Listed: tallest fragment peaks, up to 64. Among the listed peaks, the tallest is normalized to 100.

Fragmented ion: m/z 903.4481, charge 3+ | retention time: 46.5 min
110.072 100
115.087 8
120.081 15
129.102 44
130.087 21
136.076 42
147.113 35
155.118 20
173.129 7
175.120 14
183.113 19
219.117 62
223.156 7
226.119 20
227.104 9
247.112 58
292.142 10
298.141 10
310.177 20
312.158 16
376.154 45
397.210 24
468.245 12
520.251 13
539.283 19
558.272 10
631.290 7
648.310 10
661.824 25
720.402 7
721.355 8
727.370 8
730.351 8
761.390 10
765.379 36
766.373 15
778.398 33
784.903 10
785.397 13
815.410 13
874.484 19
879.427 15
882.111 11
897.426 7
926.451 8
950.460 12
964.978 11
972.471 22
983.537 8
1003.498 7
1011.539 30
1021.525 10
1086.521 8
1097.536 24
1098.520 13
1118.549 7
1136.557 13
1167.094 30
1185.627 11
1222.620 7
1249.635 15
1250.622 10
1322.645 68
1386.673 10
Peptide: M[Oxidation]VEPGHLDQLLHPQFANPEAASYK - 90%
Modified residues: oxidation on M1; Precursor error: +5.9 ppm; Share of listed intensity explained: 81%; Backbone bonds with an ion: 17 of 23; Precursor neutral mass: 2707.322 Da; Order not fixed by the main ion series: M1-V2, G5-H6, D8-L10, P13-Q14, P18-E19
Matched peaks: immonium H = 110.072, immonium F = 120.081, y1-H2O = 129.102, y1-NH3 = 130.087, immonium Y = 136.076, y1 = 147.113, b2-CH4SO = 183.113, a2 = 219.117, internal-PQ = 226.119, internal-EP = 227.104, b2 = 247.112, internal-PGH = 292.142, internal-PEA = 298.141, y2 = 310.177, b3-CH4SO = 312.158, b3 = 376.154, y3 = 397.210, y4 = 468.245, internal-PGHLD = 520.251, y5 = 539.283, internal-PQFAN = 558.272, internal-PGHLDQ = 648.310, y12++ = 661.824, y13-H2O++ = 721.355, y13++ = 730.351, y7 = 765.379, y21+++ = 778.398, y8 = 879.427, precursor-CH4SO+++ = 882.111, precursor-H2O+++ = 897.426, y9 = 950.460, y17++ = 964.978, b17++ = 972.471, y18++ = 1021.525, y10 = 1097.536, y20++ = 1118.549, b10 = 1136.557, y21++ = 1167.094, b11-CH4SO = 1185.627, y22-H2O++ = 1222.620, b11 = 1249.635, y12 = 1322.645, b12 = 1386.673

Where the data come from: Sample origin: Triticum aestivum. Sample conditions: material: protoplasts; genotype: transient expression of TaSGT1-GFP; treatment: bait TaSGT1-GFP; time: 16 h after transfection; extract: immunoprecipitation eluate. enzyme=trypsin. Fragmentation technique: HCD.